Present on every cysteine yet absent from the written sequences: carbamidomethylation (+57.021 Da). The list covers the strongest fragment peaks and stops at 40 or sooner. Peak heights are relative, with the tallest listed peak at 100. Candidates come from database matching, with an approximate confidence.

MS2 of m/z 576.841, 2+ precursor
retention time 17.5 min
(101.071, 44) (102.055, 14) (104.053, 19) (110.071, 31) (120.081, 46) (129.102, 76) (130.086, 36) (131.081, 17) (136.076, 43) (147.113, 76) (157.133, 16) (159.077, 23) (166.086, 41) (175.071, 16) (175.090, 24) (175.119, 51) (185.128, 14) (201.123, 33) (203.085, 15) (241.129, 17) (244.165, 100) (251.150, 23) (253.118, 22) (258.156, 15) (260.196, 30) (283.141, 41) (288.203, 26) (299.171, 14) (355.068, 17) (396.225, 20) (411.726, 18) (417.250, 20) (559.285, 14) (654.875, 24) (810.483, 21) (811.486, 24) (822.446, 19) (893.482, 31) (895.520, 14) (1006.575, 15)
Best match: TRPGPALEAIK
Confidence in the match: probable
Chemical formula: C51H89N15O15
Matched intensity: 31%
Bond coverage: 4 of 10
Observed mass: 1151.667 Da
Order not shown by the fragments: T1-R2, P3-E8
Interpreted peaks:
(101.071, 44)(n/a) (102.055, 14)(imm. E) (104.053, 19)(n/a) (110.071, 31)(n/a) (120.081, 46)(n/a) (129.102, 76)(y1-18) (130.086, 36)(y1-17) (131.081, 17)(n/a) (136.076, 43)(n/a) (147.113, 76)(y1) (157.133, 16)(n/a) (159.077, 23)(n/a) (166.086, 41)(n/a) (175.071, 16)(n/a) (175.090, 24)(n/a) (175.119, 51)(n/a) (185.128, 14)(n/a) (201.123, 33)(n/a) (203.085, 15)(n/a) (241.129, 17)(b2-17) (244.165, 100)(n/a) (251.150, 23)(n/a) (253.118, 22)(n/a) (258.156, 15)(b2) (260.196, 30)(y2) (283.141, 41)(n/a) (288.203, 26)(n/a) (299.171, 14)(n/a) (355.068, 17)(n/a) (396.225, 20)(n/a) (411.726, 18)(b8^2) (417.250, 20)(n/a) (559.285, 14)(n/a) (654.875, 24)(n/a) (810.483, 21)(n/a) (811.486, 24)(n/a) (822.446, 19)(b8) (893.482, 31)(b9) (895.520, 14)(y9) (1006.575, 15)(b10)

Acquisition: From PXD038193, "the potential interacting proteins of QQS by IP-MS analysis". The sample derives from Arabidopsis thaliana. The sample: material: anthers; time: flower stage 12-15; genotype: wild type; extract: anti-FLAG immunoprecipitation. Digestion protease: trypsin. How were the spectra acquired? On LTQ, using HCD.